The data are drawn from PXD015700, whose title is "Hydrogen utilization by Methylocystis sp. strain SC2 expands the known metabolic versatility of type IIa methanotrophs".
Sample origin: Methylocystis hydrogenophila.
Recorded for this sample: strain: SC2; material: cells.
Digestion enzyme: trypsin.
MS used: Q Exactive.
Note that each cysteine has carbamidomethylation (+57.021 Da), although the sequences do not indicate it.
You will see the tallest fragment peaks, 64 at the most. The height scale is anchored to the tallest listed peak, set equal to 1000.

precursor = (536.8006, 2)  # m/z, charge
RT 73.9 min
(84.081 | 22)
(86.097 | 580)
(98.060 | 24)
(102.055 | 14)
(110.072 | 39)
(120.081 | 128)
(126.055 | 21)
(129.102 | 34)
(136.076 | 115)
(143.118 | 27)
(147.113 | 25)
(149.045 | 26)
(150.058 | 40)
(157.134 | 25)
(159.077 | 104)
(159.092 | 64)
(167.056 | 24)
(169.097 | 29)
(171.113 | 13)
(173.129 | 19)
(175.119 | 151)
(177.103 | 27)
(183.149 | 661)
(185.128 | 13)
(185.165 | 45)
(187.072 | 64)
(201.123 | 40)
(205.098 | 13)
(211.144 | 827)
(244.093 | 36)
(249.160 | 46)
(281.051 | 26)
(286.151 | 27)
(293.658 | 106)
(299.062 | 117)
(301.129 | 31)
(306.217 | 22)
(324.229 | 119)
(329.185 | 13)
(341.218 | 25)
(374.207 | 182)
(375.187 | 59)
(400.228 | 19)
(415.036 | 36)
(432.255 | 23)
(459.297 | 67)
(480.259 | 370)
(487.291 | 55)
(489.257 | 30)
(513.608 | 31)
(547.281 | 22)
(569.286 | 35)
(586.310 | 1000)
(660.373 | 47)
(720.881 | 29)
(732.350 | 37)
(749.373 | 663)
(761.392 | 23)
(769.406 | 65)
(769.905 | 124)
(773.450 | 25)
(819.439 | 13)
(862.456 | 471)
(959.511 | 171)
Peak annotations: 175.119 y1, 489.257 y3, 586.310 y4, 293.658 y4++, 749.373 y5, 375.187 y5++, 862.456 y6, 959.511 y7, 480.259 y7++, 211.144 b2, 324.229 b3, 487.291 b4, 286.151 y2-NH3, 569.286 y4-NH3, 732.350 y5-NH3, 306.217 b3-H2O, 183.149 a2, 459.297 a4, 374.207 internal-PLY, 86.097 L/I immonium, 136.076 Y immonium, 159.092 W immonium
Top hit: LPLYPWQR
Confidence in the match: confident
Also possible: none
Error: +0.1 ppm
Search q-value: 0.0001
Protein match: SDR family NAD(P)-dependent oxidoreductase (F7D13_12040, A0ABX6EIU5)
Residues: 889-896
Precursor neutral mass: 1071.587 Da
Order not fixed by the main ion series: W6-Q7